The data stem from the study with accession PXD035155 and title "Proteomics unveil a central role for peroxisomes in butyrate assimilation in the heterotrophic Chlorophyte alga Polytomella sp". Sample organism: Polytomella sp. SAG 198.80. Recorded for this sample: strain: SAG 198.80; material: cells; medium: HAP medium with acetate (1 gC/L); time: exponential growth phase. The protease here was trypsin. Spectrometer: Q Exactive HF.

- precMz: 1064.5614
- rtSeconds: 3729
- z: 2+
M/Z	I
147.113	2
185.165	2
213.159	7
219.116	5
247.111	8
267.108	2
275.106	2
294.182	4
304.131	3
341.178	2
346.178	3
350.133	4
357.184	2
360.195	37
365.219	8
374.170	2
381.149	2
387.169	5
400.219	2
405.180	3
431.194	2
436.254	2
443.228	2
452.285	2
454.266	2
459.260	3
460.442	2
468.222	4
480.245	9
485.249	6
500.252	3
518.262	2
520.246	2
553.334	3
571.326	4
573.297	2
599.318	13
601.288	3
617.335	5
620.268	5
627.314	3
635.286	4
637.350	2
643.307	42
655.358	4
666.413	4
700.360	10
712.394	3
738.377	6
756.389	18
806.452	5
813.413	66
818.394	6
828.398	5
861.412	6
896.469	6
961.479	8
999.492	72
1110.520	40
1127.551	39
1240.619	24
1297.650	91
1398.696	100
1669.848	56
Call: IVM[Oxidation]VGTLTGLQWGIYDAFK
Confidence in the match: confident, 99%
Mods: oxidation on M3 | Mass error: +0.4 ppm | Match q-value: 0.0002
Labelled peaks: 147.11 (y1) | 294.18 (y2) | 365.22 (y3) | 480.25 (y4) | 643.31 (y5) | 756.39 (y6) | 813.41 (y7) | 999.49 (y8) | 1127.55 (y9) | 1240.62 (y10) | 1297.65 (y11) | 1398.70 (y12) | 1669.85 (y15) | 213.16 (b2) | 360.20 (b3) | 459.26 (b4) | 617.34 (b6) | 738.38 (y6-H2O) | 1110.52 (y9-NH3) | 452.29 (b5-CH4SO) | 553.33 (b6-CH4SO) | 599.32 (b6-H2O) | 666.41 (b7-CH4SO) | 712.39 (b7-H2O) | 185.17 (a2) | 219.12 (int. VM[Oxidation]-CO) | 247.11 (int. VM[Oxidation]) | 304.13 (int. M[Oxidation]VG) | 346.18 (int. VM[Oxidation]V) | 350.13 (int. YDA) | 400.22 (int. TGLQ) | 405.18 (int. M[Oxidation]VGT) | 485.25 (int. GLQW)